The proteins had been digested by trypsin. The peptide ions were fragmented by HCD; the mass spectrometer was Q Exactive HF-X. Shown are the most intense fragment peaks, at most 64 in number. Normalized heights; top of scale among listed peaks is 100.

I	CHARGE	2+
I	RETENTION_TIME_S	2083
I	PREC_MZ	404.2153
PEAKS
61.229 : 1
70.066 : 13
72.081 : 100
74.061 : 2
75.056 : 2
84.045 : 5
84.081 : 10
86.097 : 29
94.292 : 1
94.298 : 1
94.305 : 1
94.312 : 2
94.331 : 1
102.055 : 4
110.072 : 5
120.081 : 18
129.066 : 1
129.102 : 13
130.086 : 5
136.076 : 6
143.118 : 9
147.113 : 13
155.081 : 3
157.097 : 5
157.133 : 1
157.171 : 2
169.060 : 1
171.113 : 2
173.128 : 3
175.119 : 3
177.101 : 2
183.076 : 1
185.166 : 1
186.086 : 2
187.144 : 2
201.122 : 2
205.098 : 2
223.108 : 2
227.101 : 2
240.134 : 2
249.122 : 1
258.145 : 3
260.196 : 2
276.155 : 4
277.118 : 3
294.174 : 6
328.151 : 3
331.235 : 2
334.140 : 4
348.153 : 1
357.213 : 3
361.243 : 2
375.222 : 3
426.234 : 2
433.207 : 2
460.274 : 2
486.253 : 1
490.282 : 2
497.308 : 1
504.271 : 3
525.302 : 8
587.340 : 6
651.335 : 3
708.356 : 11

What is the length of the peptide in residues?
Peptide length = 7 residues.

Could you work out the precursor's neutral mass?
Result 806.416 Da; calc: (m/z − 1.00728) × 2.

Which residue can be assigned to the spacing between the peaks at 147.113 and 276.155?
Difference 129.042, in line with glutamate (E) (residue mass 129.043).

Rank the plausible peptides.
VGFEVEK
Certainty: 0.99

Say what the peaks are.
147.113 = y1, 276.155 = y2, 375.222 = y3, 504.271 = y4, 651.335 = y5, 708.356 = y6, 157.097 = b2, 433.207 = b4, 130.086 = y1-17, 258.145 = y2-18, 357.213 = y3-18, 486.253 = y4-18, 129.102 = a2, 177.101 = int GF-28, 205.098 = int GF, 249.122 = int FE-28, 277.118 = int FE, 334.140 = int GFE, 72.081 = V immonium, 84.045 = E-18 immonium, 84.081 = K-17 immonium, 102.055 = E immonium, 120.081 = F immonium